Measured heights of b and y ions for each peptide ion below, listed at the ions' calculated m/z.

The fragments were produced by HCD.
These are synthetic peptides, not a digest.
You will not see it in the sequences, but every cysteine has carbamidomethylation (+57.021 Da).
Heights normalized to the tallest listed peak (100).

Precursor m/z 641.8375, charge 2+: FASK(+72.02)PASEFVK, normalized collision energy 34
147.113, 8 (y1)
219.113, 18 (b2)
246.181, 3 (y2)
305.166, 3 (y5(2+))
306.145, 2 (b3)
389.211, 5 (y7(2+))
393.250, 8 (y3)
489.269, 3 (y8(2+))
506.261, 2 (b4)
522.292, 2 (y4)
603.314, 4 (b5)
609.324, 7 (y5)
680.361, 5 (y6)
777.414, 100 (y7)
890.425, 1 (b8)
977.530, 6 (y8)
1064.562, 16 (y9)
1135.599, 3 (y10)

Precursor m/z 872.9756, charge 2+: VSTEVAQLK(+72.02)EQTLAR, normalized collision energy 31
175.119, 34 (y1)
187.108, 13 (b2)
246.156, 20 (y2)
288.155, 5 (b3)
359.240, 11 (y3)
417.198, 47 (b4)
460.288, 23 (y4)
515.798, 1 (y8(2+))
516.266, 11 (b5)
579.828, 2 (y9(2+))
587.304, 6 (b6)
588.346, 25 (y5)
615.346, 2 (y10(2+))
643.335, 4 (b11(2+))
693.859, 1 (b12(2+))
715.362, 9 (b7)
717.389, 44 (y6)
750.401, 1 (b13(2+))
828.446, 6 (b8)
917.505, 68 (y7)
1028.562, 1 (b9)
1030.589, 66 (y8)
1158.648, 56 (y9)
1229.685, 100 (y10)
1285.663, 6 (b11)
1328.753, 25 (y11)
1386.711, 1 (b12)
1457.796, 5 (y12)
1558.844, 4 (y13)
1645.875, 1 (y14)

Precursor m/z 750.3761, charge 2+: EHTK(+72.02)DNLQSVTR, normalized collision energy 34
175.119, 28 (y1)
267.109, 79 (b2)
276.167, 12 (y2)
368.156, 12 (b3)
375.235, 7 (y3)
462.267, 22 (y4)
568.273, 2 (b4)
590.326, 20 (y5)
617.325, 2 (y10(2+))
683.299, 3 (b5)
685.855, 18 (y11(2+))
703.410, 11 (y6)
797.342, 2 (b6)
817.453, 37 (y7)
910.427, 3 (b7)
932.480, 55 (y8)
1038.485, 2 (b8)
1132.596, 53 (y9)
1233.643, 100 (y10)